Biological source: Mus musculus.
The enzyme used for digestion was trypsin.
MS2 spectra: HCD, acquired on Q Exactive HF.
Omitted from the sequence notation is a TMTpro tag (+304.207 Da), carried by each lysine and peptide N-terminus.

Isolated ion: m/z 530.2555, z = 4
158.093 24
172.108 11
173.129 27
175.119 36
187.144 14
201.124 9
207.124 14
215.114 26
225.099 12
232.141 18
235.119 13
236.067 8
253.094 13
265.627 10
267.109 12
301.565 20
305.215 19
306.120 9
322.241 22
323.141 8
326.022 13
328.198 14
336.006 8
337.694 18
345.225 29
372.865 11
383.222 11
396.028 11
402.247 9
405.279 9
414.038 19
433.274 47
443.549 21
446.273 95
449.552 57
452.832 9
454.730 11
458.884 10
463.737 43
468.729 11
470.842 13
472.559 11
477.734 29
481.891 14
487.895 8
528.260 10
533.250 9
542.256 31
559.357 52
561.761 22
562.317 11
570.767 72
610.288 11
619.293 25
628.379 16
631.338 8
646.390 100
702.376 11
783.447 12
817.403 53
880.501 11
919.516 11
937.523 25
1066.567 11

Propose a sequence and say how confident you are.
QES(ph)ADHEGPHSLTLGR (99%)

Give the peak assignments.
175.12,y1 +R
232.14,y2 +G
345.23,y3 +L
446.27,y4 +T
559.36,y5 +L
646.39,y6 +S
783.45,y7 +H
880.50,y8 +P
937.52,y9 +G
1066.57,y10 +E
433.27,b1 +Q
562.32,b2 +E
158.09,y1-NH3
215.11,y2-NH3
328.20,y3-NH3
628.38,y6-H2O
383.22,y7-H2O++
919.52,y9-H2O
631.34,b3-H3PO4
702.38,b4-H3PO4
817.40,b5-H3PO4
477.73,b6-H3PO4++
542.26,b7-H3PO4++
570.77,b8-H3PO4++
619.29,b9-H3PO4++
405.28,a1
173.13,internal SL-CO
201.12,internal SL
207.12,internal PH-CO
225.10,internal HS
235.12,internal PH
253.09,internal DH
267.11,internal HE
305.22,whole tag